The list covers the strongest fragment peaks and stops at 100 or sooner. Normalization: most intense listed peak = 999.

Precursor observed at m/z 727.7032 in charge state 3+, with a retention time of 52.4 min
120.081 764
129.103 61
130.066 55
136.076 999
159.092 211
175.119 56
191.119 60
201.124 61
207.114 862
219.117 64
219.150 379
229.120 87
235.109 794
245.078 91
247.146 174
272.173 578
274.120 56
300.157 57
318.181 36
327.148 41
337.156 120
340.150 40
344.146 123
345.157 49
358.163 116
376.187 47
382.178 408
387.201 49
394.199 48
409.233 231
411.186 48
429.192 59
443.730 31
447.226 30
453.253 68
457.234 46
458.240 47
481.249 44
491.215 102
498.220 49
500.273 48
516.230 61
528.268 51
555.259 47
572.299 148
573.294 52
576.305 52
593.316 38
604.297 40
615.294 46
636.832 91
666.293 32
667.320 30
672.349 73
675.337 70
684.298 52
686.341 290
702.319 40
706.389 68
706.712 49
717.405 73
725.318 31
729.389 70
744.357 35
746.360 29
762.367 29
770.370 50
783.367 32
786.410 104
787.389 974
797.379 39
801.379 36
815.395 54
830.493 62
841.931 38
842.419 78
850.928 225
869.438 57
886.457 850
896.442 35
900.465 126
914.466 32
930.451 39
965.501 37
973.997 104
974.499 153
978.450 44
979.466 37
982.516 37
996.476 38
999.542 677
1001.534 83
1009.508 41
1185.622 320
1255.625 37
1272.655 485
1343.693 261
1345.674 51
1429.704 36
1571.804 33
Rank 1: YAFVEDLASWLVTNYHPR
How sure: high
Modifications: none
Monoisotopic mass: 2180.0691 Da
Precursor error: +8.6 ppm
Backbone bonds with an ion: 17 of 17
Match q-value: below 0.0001
Source protein: Uncharacterized protein (DVU_1005, Q72DC4)
Location: 127-144
Residues whose order the peaks leave open: none
Ions assigned: y1 = 175.119, y2 = 272.173, y3 = 409.233, y4 = 572.299, y5 = 686.341, y6 = 787.389, y6 2+ = 394.199, y7 = 886.457, y7 2+ = 443.730, y8 = 999.542, y8 2+ = 500.273, y9 = 1185.622, y9 2+ = 593.316, y10 = 1272.655, y10 2+ = 636.832, y11 = 1343.693, y11 2+ = 672.349, y13 = 1571.804, y13 2+ = 786.410, y14 2+ = 850.928, y15 2+ = 900.465, y16 2+ = 973.997, y17 2+ = 1009.508, b2 = 235.109, b3 = 382.178, b4 = 481.249, b6 = 725.318, b9 = 996.476, y6-NH3 = 770.370, y7-NH3 = 869.438, y8-NH3 = 982.516, y10-NH3 = 1255.625, y14-NH3 2+ = 842.419, a2 = 207.114, a4 = 453.253, internal VT = 201.124, internal FV-CO = 219.150, internal VE = 229.120, internal ED = 245.078, internal FV = 247.146, internal SW = 274.120, internal DLA = 300.157, internal AFV = 318.181, internal ASW-H2O = 327.148, internal EDL-H2O = 340.150, internal VED = 344.146, internal ASW = 345.157, internal EDL = 358.163, internal FVE = 376.187, internal AFVE = 447.226, internal VEDL = 457.234, internal LASW = 458.240, internal FVED = 491.215, imm F = 120.081, imm Y = 136.076, imm W = 159.092, y16 2+ iso1 = 974.499

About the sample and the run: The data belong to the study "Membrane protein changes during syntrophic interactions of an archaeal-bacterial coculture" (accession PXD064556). Organisms in this study: Nitratidesulfovibrio vulgaris str. Hildenborough and Methanococcus maripaludis S2. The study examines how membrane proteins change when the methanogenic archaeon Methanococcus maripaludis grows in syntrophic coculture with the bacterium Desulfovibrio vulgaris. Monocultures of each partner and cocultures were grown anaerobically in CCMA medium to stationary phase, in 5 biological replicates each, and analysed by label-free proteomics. Sample conditions: material: whole cells; medium: CCMA medium, anaerobic, 37 °C; time: stationary phase. The proteins were cleaved with trypsin. Fragment spectra were generated by HCD and measured on Orbitrap Exploris 480.